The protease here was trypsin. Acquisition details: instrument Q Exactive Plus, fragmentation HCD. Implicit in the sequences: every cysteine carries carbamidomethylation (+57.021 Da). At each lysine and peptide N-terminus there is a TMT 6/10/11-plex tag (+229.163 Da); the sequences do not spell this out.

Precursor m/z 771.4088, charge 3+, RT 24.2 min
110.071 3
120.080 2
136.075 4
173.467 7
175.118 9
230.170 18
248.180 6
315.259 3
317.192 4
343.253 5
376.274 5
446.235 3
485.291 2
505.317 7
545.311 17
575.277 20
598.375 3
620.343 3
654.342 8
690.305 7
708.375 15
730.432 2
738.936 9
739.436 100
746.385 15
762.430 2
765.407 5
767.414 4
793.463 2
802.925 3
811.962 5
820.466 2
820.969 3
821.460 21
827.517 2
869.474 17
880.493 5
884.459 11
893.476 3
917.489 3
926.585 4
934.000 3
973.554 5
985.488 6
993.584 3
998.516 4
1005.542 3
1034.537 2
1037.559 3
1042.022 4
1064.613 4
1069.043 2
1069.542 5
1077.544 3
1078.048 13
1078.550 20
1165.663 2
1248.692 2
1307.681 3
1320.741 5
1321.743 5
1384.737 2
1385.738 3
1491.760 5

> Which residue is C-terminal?
Arginine, i.e. R.

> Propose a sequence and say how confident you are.
1. LSDYLPSPYKN(+0.98)EEAAR (confident, 99%)

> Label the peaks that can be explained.
821.460 is b5 | 575.277 is y5 | 230.170 is cleaved tag | 869.474 is b11(2+) | 545.311 is b3 | 708.375 is b4 | 746.385 is y11(2+) | 884.459 is y13(2+) | 175.118 is y1 | 654.342 is y9(2+) | 690.305 is y6 | 985.488 is y15(2+) | 765.407 is prec-H2O(3+) | 1491.760 is y11 | 811.962 is b10(2+) | 343.253 is b1 | 317.192 is y3 | 998.516 is b13(2+) | 136.075 is imm Y | 1307.681 is y9 | 1005.542 is b7 | 446.235 is y4 | 934.000 is b12(2+) | 315.259 is a1 | 917.489 is int(PSPYKN(+0.98)) | 802.925 is y12(2+) | 793.463 is a5

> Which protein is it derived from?
quinol--cytochrome-c reductase (CTHT_0059510, G0SES2, Chaetomium thermophilum), residues 161 to 176.

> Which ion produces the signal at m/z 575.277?
m/z: 575.277 | Ion: y5 | Description: the last 5 residues (EEAAR), charge 1+

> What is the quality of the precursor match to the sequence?
The calculated m/z is 771.4107, so the error is -2.4 ppm.